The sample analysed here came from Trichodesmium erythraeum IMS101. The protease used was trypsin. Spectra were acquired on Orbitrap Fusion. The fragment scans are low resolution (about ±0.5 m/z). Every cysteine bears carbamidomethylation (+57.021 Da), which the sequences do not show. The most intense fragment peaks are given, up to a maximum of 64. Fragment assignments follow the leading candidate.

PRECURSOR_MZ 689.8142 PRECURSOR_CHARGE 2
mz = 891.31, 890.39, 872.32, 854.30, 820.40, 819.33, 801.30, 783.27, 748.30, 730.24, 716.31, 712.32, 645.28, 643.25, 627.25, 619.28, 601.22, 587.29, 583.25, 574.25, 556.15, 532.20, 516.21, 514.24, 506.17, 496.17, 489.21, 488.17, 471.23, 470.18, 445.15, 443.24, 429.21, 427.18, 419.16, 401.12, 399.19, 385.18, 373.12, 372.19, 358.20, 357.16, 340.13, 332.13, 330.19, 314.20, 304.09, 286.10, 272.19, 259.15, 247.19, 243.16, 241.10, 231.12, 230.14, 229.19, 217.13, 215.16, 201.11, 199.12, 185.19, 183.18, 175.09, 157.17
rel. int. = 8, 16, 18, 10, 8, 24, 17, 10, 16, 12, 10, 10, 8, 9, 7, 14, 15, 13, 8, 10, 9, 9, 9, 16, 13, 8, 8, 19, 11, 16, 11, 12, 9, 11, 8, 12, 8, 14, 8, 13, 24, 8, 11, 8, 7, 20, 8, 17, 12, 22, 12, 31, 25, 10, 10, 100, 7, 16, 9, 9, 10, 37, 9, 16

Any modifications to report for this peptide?
No, none.

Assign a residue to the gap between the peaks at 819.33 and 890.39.
The separation is 71.06, consistent with alanine (A) at residue mass 71.04.

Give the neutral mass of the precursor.
M = (m/z − 1.00728) × 2 = 1377.614 Da.

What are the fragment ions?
{"229.19": "y2-H2O", "819.33": "b8", "358.20": "y3-H2O", "488.17": "b5-H2O", "872.32": "b9-H2O", "286.10": "b3-H2O", "801.30": "b8-H2O", "890.39": "b9", "748.30": "b7", "601.22": "b6-H2O", "619.28": "b6", "506.17": "b5", "730.24": "b7-H2O", "247.19": "y2", "175.09": "b2", "304.09": "b3", "891.31": "b9 iso1", "820.40": "b8 iso1", "489.21": "y4"}

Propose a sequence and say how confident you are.
1. SSESDLEAALEEV 99%